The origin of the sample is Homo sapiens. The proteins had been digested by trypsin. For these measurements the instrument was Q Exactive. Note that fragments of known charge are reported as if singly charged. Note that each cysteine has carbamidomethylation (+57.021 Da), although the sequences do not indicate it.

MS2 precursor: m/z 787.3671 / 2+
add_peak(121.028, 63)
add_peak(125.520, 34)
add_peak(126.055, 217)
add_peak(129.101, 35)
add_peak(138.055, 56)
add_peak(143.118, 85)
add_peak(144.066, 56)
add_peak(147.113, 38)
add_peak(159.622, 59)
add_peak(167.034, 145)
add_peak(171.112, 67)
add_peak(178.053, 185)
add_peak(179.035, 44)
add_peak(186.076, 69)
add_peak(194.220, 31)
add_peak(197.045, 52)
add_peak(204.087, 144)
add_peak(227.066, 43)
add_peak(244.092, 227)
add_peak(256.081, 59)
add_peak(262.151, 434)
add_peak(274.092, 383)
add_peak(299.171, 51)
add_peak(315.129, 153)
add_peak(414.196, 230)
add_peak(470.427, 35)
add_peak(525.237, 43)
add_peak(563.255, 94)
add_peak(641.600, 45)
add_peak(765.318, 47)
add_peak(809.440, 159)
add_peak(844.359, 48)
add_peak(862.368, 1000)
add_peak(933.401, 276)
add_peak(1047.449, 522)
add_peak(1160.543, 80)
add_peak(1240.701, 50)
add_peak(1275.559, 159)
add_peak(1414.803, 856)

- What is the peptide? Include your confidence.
  VAQDLNAPSDWDSR, near certain

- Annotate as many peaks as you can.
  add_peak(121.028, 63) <?>
add_peak(125.520, 34) <?>
add_peak(126.055, 217) <?>
add_peak(129.101, 35) <?>
add_peak(138.055, 56) <?>
add_peak(143.118, 85) <a2>
add_peak(144.066, 56) <?>
add_peak(147.113, 38) <?>
add_peak(159.622, 59) <?>
add_peak(167.034, 145) <?>
add_peak(171.112, 67) <b2>
add_peak(178.053, 185) <?>
add_peak(179.035, 44) <?>
add_peak(186.076, 69) <?>
add_peak(194.220, 31) <?>
add_peak(197.045, 52) <?>
add_peak(204.087, 144) <?>
add_peak(227.066, 43) <?>
add_peak(244.092, 227) <internal QD>
add_peak(256.081, 59) <?>
add_peak(262.151, 434) <y2>
add_peak(274.092, 383) <?>
add_peak(299.171, 51) <b3>
add_peak(315.129, 153) <internal AQD>
add_peak(414.196, 230) <b4>
add_peak(470.427, 35) <?>
add_peak(525.237, 43) <?>
add_peak(563.255, 94) <y4>
add_peak(641.600, 45) <?>
add_peak(765.318, 47) <y6>
add_peak(809.440, 159) <?>
add_peak(844.359, 48) <y7-18>
add_peak(862.368, 1000) <y7>
add_peak(933.401, 276) <y8>
add_peak(1047.449, 522) <y9>
add_peak(1160.543, 80) <y10>
add_peak(1240.701, 50) <?>
add_peak(1275.559, 159) <y11>
add_peak(1414.803, 856) <?>

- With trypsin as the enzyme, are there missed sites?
  No, none.

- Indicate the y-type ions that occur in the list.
  y2, y4, y6, y7, y8, y9, y10 and y11.